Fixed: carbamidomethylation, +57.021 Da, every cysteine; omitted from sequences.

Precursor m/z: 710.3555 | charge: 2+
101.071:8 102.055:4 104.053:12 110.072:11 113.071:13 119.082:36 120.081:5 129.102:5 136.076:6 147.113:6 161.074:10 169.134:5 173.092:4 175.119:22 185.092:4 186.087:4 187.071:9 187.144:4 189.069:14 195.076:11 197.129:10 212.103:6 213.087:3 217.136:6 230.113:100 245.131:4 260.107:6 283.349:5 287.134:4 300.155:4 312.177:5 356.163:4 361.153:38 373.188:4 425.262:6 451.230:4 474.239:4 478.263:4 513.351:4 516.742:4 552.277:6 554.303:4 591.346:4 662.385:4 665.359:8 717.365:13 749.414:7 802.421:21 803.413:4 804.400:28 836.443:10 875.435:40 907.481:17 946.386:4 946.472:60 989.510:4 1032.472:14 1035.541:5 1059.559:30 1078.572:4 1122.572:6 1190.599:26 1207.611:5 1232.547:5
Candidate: TQMLAASYELHR (0.99)
Elemental formula: C61H98N18O19S
Calculated mass: 1418.6976 Da
Precursor mass error: -0.8 ppm
Matched intensity: 60%
Bond coverage: 10 of 11
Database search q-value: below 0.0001
Protein: Spectrin beta chain (sptbn2, A0A8C4DBY1)
Position in protein: 1835-1846
Stretches of unproven order: T1-Q2
Peak identities: 101.071 [imm. Q], 102.055 [imm. E], 104.053 [imm. M], 110.072 [imm. H], 136.076 [imm. Y], 175.119 [y1], 212.103 [b2-H2O], 213.087 [b2-NH3], 217.136 [internal ML-CO], 230.113 [b2], 245.131 [internal ML], 260.107 [internal QM], 312.177 [y2], 361.153 [b3], 373.188 [internal QML], 425.262 [y3], 474.239 [b4], 554.303 [y4], 717.365 [y5], 804.400 [y6], 875.435 [y7], 946.472 [y8], 1059.559 [y9], 1190.599 [y10]

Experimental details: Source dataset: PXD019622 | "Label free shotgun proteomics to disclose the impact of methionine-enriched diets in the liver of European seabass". The biological material was derived from Dicentrarchus labrax. The sample: material: liver; time: 85 days of feeding. Peptides were generated by digestion with trypsin. Which instrument? Q Exactive.